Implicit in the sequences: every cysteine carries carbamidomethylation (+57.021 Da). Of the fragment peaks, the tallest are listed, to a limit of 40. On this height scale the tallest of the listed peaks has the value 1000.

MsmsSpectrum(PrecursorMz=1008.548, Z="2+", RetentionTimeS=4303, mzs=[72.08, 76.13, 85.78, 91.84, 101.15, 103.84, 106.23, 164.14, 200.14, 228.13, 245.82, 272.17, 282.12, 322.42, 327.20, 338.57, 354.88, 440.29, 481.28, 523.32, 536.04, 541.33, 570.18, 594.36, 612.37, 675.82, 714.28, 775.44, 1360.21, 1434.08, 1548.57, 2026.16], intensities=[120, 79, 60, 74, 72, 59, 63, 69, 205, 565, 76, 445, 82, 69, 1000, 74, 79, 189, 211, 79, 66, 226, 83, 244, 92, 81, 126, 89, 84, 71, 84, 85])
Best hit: NIVITAYSPLGNNTTGKPR
How sure: good
Theoretical neutral mass: 2015.0800 Da | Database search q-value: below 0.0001 | Protein: Oxidoreductase (CNAG_03983, J9VH48) | Species: Cryptococcus neoformans | Measured neutral mass: 2015.081 Da | Stretches of unproven order: N1-I2, S8-K17, P18-R19
Fragment matches: 272.17 is y2, 228.13 is b2, 327.20 is b3, 440.29 is b4, 541.33 is b5, 612.37 is b6, 775.44 is b7, 523.32 is b5-H2O, 594.36 is b6-H2O, 200.14 is a2, 72.08 is imm V

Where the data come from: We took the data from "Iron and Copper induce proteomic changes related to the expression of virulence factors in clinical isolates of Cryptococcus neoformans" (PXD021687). In terms of species, the sample is from Cryptococcus neoformans VNI. Enzymatic digestion was performed using trypsin. Instrument: Q Exactive HF.